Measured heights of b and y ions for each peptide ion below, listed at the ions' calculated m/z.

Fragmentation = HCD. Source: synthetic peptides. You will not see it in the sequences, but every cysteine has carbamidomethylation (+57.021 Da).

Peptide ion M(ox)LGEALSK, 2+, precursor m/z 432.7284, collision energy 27
147.11 : 10 <y1+>
234.14 : 22 <y2+>
261.13 : 14 <b2+>
318.15 : 2 <b3+>
347.23 : 14 <y3+>
359.21 : 1 <y7++>
418.27 : 12 <y4+>
447.19 : 2 <b4+>
518.23 : 2 <b5+>
547.31 : 7 <y5+>
604.33 : 100 <y6+>
717.41 : 18 <y7+>

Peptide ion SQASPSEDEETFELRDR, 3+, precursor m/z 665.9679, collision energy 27
175.12 : 4 <y1+>
216.10 : 40 <b2+>
287.14 : 14 <b3+>
374.17 : 5 <b4+>
597.79 : 6 <y9++>
655.30 : 3 <y10++>
719.83 : 1 <y11++>
763.34 : 6 <y12++>
811.87 : 81 <y13++>
855.38 : 48 <y14++>
890.90 : 100 <y15++>

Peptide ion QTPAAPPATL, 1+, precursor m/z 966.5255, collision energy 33
230.11 : 3 <b2+>
233.15 : 2 <y2+>
327.17 : 1 <b3+>
401.24 : 10 <y4+>
469.24 : 2 <b5+>
498.29 : 100 <y5+>
569.33 : 3 <y6+>
737.42 : 3 <y8+>

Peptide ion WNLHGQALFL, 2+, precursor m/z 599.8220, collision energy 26
132.10 : 18 <y1+>
279.17 : 72 <y2+>
301.13 : 2 <b2+>
392.25 : 1 <y3+>
404.20 : 7 <b7++>
460.74 : 10 <b8++>
534.27 : 8 <b9++>
551.27 : 4 <b4+>
608.29 : 2 <b5+>
736.35 : 9 <b6+>
807.39 : 31 <b7+>
898.51 : 1 <y8+>
920.47 : 100 <b8+>
1012.56 : 2 <y9+>
1067.54 : 21 <b9+>

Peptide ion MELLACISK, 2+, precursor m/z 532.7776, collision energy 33
147.11 : 5 <y1+>
234.14 : 19 <y2+>
261.09 : 100 <b2+>
347.23 : 14 <y3+>
374.17 : 22 <b3+>
487.26 : 1 <b4+>
507.26 : 25 <y4+>
578.30 : 58 <y5+>
691.38 : 50 <y6+>
804.46 : 63 <y7+>
933.51 : 22 <y8+>